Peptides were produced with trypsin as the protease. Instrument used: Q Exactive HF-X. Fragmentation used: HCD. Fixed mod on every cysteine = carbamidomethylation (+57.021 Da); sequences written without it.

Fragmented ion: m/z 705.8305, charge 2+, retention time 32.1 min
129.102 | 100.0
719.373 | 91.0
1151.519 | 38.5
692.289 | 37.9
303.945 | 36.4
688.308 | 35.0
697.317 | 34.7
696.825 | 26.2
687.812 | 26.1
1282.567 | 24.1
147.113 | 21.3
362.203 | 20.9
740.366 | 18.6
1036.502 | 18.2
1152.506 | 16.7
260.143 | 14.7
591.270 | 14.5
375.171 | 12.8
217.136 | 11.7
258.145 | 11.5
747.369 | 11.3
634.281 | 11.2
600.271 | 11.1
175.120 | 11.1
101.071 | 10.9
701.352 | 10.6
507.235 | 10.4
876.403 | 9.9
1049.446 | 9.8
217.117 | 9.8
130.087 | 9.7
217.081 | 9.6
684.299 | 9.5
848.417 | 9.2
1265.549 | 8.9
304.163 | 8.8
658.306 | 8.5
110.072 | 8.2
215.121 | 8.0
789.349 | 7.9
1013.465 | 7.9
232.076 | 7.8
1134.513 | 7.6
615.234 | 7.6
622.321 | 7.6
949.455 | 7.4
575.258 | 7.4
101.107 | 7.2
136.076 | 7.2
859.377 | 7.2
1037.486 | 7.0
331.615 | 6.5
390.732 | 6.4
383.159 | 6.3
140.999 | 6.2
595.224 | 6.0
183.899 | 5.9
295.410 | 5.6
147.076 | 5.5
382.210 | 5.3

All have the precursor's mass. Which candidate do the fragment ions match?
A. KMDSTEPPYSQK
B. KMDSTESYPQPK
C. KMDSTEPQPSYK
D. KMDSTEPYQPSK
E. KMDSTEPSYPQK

(A)
Matches among the b and y ions: 14 for A, 10 for B, 12 for C, 12 for D and 12 for E.

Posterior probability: 99%
Annotation:
147.11: y1 +K
362.20: y3 +SQ
622.32: y5 +PY
719.37: y6 +P
848.42: y7 +E
949.46: y8 +T
1036.50: y9 +S
1151.52: y10 +D
1282.57: y11 +M
260.14: b2 +KM
375.17: b3 +D
692.29: b6 +STE
789.35: b7 +P
1049.45: b9 +PY
129.10: y1-H2O
130.09: y1-NH3
258.15: y2-NH3
701.35: y6-H2O
1134.51: y10-NH3
1265.55: y11-NH3
101.11: a1
696.83: precursor-H2O++
697.32: precursor-NH3++
101.07: imm(Q)
136.08: imm(Y)